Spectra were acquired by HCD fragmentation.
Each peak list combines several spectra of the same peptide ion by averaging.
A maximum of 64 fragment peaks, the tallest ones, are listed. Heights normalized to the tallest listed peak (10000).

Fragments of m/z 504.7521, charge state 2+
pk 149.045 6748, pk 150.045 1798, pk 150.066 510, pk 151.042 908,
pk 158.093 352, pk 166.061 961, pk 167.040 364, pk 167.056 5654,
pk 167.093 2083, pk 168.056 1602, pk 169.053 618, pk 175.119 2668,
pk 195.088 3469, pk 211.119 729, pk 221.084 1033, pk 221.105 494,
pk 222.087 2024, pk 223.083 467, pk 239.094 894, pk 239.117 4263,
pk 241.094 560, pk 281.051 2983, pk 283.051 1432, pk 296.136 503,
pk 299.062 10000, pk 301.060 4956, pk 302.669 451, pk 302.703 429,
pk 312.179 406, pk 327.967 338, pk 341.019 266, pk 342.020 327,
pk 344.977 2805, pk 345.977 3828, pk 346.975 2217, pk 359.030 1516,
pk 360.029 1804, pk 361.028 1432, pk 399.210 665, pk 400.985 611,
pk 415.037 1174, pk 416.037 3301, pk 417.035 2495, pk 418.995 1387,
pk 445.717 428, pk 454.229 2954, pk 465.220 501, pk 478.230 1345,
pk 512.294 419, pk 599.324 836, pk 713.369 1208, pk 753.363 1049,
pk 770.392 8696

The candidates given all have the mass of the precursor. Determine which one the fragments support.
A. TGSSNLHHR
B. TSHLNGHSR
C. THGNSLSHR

Result: C, THGNSLSHR.

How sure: near certain
Ions assigned:
175.12 y1 +R
312.18 y2 +H
399.21 y3 +S
512.29 y4 +L
599.32 y5 +S
713.37 y6 +N
770.39 y7 +G
454.23 y8++ +H
239.12 b2 +TH
296.14 b3 +G
158.09 y1-NH3
753.36 y7-NH3
445.72 y8-NH3++
221.11 b2-H2O
211.12 a2